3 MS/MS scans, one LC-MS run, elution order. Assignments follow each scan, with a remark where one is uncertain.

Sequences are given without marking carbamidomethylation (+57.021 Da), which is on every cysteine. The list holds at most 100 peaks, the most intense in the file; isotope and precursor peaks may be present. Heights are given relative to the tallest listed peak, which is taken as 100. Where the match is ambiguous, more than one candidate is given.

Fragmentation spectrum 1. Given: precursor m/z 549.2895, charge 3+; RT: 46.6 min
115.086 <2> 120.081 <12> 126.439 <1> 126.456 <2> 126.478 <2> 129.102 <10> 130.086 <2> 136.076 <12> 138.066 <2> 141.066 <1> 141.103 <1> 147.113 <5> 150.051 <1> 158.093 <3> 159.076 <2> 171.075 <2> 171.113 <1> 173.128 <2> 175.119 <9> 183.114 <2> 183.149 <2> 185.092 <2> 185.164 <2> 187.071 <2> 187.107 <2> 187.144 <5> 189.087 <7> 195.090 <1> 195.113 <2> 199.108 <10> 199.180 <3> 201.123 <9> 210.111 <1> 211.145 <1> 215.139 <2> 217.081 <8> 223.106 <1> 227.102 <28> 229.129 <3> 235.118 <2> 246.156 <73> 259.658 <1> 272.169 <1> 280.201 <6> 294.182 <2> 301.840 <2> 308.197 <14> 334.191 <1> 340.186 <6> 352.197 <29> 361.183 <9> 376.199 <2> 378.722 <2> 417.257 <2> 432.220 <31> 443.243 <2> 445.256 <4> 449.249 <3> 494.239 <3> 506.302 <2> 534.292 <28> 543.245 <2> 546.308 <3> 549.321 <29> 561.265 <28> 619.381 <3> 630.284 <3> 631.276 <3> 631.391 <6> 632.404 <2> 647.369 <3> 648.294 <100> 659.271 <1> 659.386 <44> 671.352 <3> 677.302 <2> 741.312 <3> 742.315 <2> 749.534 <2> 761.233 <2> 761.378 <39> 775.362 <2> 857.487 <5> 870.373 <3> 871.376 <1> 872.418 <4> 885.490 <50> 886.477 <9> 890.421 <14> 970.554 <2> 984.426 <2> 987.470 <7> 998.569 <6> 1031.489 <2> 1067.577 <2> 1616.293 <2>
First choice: TLHPPLPEISEADAR (99%)
Peptide ends: one end was not made by the enzyme
Annotated peaks: 648.294 is y6, 246.156 is y2, 885.490 is b8, 659.386 is b6, 761.378 is y7, 432.220 is y4, 352.197 is b3, 227.102 is PE internal, 561.265 is y5, 534.292 is b10-18(2+), 308.197 is PPL internal, 890.421 is y8, 199.108 is PE-28 internal, 175.119 is y1, 361.183 is y3, 201.123 is IS internal, 217.081 is SE internal, 189.087 is SE-28 internal, 987.470 is y9, 998.569 is b9, 631.391 is a6, 340.186 is LPE internal, 187.144 is a2, 857.487 is a8, 872.418 is y8-18, 445.256 is LHPP internal, 630.284 is y6-18, 494.239 is y9(2+), 546.308 is b5, 229.129 is y2-17, 449.249 is b4, 158.093 is y1-17, 235.118 is HP internal, 173.128 is IS-28 internal, 183.114 is IS-18 internal, 378.722 is b7(2+), 443.243 is b8(2+), 215.139 is b2, 183.149 is PL-28 internal, 187.071 is AD internal, 195.113 is PP internal, 159.076 is AD-28 internal, 334.191 is b3-18, 211.145 is PL internal

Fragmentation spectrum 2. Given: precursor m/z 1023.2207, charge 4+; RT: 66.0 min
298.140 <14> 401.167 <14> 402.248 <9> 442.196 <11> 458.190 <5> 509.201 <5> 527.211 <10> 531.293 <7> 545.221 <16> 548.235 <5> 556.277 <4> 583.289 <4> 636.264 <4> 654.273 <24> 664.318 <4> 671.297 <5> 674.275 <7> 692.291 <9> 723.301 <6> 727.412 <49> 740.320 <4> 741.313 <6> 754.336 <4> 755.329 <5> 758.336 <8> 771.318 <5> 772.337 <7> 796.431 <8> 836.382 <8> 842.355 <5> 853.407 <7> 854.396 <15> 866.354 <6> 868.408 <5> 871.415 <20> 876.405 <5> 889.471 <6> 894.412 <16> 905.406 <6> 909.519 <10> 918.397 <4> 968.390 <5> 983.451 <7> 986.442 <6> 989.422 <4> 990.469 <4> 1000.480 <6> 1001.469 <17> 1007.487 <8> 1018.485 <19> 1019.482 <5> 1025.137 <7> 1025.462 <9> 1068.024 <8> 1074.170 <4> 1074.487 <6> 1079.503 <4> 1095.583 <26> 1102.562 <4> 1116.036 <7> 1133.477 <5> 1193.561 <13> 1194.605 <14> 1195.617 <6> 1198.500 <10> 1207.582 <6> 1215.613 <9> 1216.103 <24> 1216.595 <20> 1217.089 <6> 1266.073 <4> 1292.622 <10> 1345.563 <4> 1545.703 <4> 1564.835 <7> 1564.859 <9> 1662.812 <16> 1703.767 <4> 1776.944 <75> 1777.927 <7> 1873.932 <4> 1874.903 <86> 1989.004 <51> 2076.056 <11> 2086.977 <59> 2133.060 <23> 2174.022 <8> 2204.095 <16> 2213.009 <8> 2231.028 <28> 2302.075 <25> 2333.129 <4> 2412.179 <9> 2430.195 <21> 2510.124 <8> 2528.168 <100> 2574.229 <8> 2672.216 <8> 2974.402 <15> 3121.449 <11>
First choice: IEANQDTVFPTSDGSPEAGSPDPDAGNKVGEIS[Phospho]PVEQVR (99%)
Annotated peaks: 2528.168 is y24, 1874.903 is y17, 1776.944 is y17-98, 2086.977 is y19, 1989.004 is y19-98, 727.412 is y6, 2231.028 is y21, 1095.583 is y10-98, 2302.075 is y22, 654.273 is b6-17, 2133.060 is y21-98, 2430.195 is y24-98, 871.415 is b8, 1018.485 is b9, 1001.469 is b9-17, 1662.812 is y15, 2204.095 is y22-98, 545.221 is PTSDGS internal, 894.412 is y7, 2974.402 is y30-98, 854.396 is b8-17, 298.140 is PEA internal, 401.167 is PTSD internal, 1193.561 is y10, 3121.449 is y31-98, 442.196 is PEAGS internal, 2076.056 is y20-98, 909.519 is y8-98, 1292.622 is y11, 1215.613 is y24-98(2+), 402.248 is y3, 2510.124 is y24-18, 796.431 is y7-98, 2213.009 is y21-18, 2672.216 is y26, 2174.022 is y20, 2574.229 is y26-98, 1007.487 is y8, 853.407 is b8-18, 1564.835 is y15-98, 1116.036 is y21(2+), 531.293 is y4, 772.337 is b7, 1000.480 is b9-18, 671.297 is b6, 1019.482 is b9 13C, 876.405 is y7-18, 755.329 is b7-17, 458.190 is PTSDG internal, 2333.129 is y23-98, 1102.562 is y22-98(2+), 990.469 is y8-17, 556.277 is b5, 754.336 is b7-18

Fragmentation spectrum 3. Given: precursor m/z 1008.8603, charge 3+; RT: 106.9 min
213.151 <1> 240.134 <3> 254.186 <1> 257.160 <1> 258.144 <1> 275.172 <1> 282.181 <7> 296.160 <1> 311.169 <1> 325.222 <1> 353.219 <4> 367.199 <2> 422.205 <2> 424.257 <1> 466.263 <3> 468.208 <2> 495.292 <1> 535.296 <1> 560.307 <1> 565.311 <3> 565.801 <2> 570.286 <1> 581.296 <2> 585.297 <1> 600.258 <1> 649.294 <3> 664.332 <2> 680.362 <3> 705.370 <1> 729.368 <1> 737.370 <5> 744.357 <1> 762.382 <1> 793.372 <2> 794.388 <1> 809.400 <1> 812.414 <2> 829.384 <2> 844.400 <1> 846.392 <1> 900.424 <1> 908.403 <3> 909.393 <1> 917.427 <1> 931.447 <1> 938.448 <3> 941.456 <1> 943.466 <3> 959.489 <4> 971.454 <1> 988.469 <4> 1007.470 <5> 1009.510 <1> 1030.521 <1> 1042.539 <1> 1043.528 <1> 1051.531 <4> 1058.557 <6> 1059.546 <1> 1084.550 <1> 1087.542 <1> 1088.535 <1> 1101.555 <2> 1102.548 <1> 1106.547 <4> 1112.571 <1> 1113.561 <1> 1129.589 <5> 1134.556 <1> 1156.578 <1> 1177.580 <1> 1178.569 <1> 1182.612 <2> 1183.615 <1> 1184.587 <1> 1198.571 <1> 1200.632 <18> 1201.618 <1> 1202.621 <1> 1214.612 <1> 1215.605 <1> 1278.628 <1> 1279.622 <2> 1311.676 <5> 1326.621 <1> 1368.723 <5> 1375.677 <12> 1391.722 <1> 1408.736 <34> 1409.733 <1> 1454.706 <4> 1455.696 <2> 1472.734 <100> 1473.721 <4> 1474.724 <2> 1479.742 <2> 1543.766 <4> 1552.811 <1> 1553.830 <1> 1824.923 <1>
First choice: LVGN[Deamidated]NALEFVAAPALAPPTAVVDEELM[Oxidation]QK (45%); or LVGNN[Deamidated]ALEFVAAPALAPPTAVVDEELM[Oxidation]QK (45%)
Annotated peaks, assuming the first: 1472.734 is y13, 1408.736 is y13-64, 1200.632 is b12, 1375.677 is y12, 282.181 is PAL internal, 1058.557 is b10, 1368.723 is b14, 1129.589 is b11, 1311.676 is y25-18(2+), 1543.766 is y14, 959.489 is b9, 353.219 is APAL internal, 1454.706 is y13-18, 1106.547 is y9, 466.263 is PPTAV internal, 908.403 is y7, 240.134 is AAP internal, 793.372 is y6, 422.205 is y3, 1182.612 is b12-18, 367.199 is b4-18, 812.414 is b8, 664.332 is y5, 1279.622 is y11 13C, 1177.580 is y10, 1278.628 is y11, 1042.539 is y9-64, 535.296 is y4, 1552.811 is b16, 296.160 is PPT internal, 941.456 is b9-18, 1183.615 is b12-18 13C, 311.169 is AAPA internal, 258.144 is y2-17, 1824.923 is y17, 1409.733 is y13-64 13C, 1112.571 is b11-17, 570.286 is b6, 257.160 is y2-18, 275.172 is y2

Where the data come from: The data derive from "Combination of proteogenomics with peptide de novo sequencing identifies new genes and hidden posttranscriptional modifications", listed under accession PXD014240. Species sampled: Sordaria macrospora. Sample conditions: strain: R19027 (wild type); genotype: wild type; genome: PRJNA391581; material: mycelium; time: 7 days; medium: BMM liquid medium; method: trypsin digestion, pH 8. Proteolytic enzyme: trypsin.